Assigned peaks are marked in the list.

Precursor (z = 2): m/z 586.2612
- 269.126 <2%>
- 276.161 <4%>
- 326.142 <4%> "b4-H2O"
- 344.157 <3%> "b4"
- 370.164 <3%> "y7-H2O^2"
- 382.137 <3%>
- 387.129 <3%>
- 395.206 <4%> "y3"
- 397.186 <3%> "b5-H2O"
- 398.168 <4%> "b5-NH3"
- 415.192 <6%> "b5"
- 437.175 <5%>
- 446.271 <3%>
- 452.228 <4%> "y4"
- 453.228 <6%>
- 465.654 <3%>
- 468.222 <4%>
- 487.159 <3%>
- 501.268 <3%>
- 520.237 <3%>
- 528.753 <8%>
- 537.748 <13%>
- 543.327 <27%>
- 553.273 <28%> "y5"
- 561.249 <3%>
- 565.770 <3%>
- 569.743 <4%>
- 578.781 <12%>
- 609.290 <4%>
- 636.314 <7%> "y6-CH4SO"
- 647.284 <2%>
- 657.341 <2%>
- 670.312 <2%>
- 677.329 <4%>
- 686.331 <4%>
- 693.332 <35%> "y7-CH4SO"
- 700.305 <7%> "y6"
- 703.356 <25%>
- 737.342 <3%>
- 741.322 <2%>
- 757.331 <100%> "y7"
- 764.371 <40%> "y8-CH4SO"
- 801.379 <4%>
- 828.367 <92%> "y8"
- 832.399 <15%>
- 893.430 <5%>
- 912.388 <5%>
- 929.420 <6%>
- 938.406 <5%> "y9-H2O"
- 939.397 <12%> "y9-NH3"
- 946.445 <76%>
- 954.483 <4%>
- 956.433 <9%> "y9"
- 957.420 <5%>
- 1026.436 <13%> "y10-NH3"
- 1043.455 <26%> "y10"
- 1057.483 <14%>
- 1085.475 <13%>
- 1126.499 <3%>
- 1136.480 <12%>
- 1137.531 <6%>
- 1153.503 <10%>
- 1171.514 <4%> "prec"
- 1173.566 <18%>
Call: GASQAGM(+15.99)TGYGR
How sure: 90%
Also possible: NTQQQM(+15.99)SYR, 5%
Modifications: oxidation on M7 | Intensity explained: 54% | Observed mass: 1170.508 Da

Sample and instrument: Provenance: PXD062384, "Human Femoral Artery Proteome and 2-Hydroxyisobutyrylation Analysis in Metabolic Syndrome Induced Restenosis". The sample was prepared from Homo sapiens. The peptides result from digestion with trypsin. Analysis was carried out on timsTOF Pro. The peak lists were processed by MaxQuant, which moves fragments of known charge to their 1+ m/z.